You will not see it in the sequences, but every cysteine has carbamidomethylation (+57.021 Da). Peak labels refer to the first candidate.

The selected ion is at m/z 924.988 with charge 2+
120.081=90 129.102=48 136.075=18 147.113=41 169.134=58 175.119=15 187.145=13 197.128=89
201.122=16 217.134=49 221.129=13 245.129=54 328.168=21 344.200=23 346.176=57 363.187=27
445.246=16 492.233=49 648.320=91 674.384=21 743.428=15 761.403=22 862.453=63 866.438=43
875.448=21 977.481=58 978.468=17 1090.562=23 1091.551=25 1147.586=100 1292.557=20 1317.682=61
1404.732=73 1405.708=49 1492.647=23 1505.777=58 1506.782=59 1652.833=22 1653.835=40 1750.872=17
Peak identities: 147.113 (y1 +K), 363.187 (y3 +TD), 492.233 (y4 +E), 648.320 (y6 +GV), 761.403 (y7 +I), 862.453 (y8 +T), 977.481 (y9 +D), 1090.562 (y10 +L), 1147.586 (y11 +G), 1317.682 (y13 +GL), 1404.732 (y14 +S), 1505.777 (y15 +T), 1652.833 (y16 +F), 875.448 (y17++ +P), 197.128 (b2 +VP), 344.200 (b3 +F), 445.246 (b4 +T), 129.102 (y1-H2O), 866.438 (y17-H2O++), 169.134 (a2), 217.134 (internal-PF-CO), 245.129 (internal-PF), 328.168 (internal-PFT-H2O), 346.176 (internal-PFT), 120.081 (Imm-F), 1506.782 (y15 isotope), 1653.835 (y16 isotope)
Best match: VPFTSGLGLDTIGVETDK
Est. probability: 0.90
Could also be: none in contention
Modifications: none; Chemical formula: C82H133N19O29; Explained intensity: 84%; Bond coverage: 14 of 17; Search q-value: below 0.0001; Protein match: Dihydrolipoyl dehydrogenase (LOC101245444, A0A3Q7JEN8); Residues: 312-329

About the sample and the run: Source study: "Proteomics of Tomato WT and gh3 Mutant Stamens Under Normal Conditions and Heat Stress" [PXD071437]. Species sampled: Solanum lycopersicum. Conditions of this sample: strain: Micro-Tom; material: stamens from 10 mm floral buds. Digestion of the proteins employed trypsin. Acquired on Q Exactive.